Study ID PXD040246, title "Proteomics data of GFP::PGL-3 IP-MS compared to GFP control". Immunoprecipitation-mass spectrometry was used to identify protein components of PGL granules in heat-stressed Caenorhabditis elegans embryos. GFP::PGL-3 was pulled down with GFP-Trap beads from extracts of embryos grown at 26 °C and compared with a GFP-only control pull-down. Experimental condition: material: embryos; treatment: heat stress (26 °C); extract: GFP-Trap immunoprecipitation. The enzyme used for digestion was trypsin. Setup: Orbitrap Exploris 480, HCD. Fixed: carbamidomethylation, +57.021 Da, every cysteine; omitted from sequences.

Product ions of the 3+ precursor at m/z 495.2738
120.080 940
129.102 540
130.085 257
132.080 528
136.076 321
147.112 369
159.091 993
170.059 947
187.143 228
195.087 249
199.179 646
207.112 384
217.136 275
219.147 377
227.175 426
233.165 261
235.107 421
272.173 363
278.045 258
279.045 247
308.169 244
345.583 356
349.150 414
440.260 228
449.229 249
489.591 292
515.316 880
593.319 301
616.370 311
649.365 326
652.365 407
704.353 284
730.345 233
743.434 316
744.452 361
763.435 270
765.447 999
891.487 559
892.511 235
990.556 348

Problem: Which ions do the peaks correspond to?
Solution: F immonium (120.080); y1-H2O (129.102); y1-NH3 (130.085); y1 (147.112); W immonium (159.091); a2 (272.173); internal-LGH (308.169); p-NH3+++ (489.591); y5 (515.316); b5 (593.319); y6 (616.370); y12++ (649.365); b6-NH3 (704.353); y7 (763.435); y8 (891.487); y9 (990.556)

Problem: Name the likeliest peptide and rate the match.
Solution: WLGHVQFTPTGLK 99%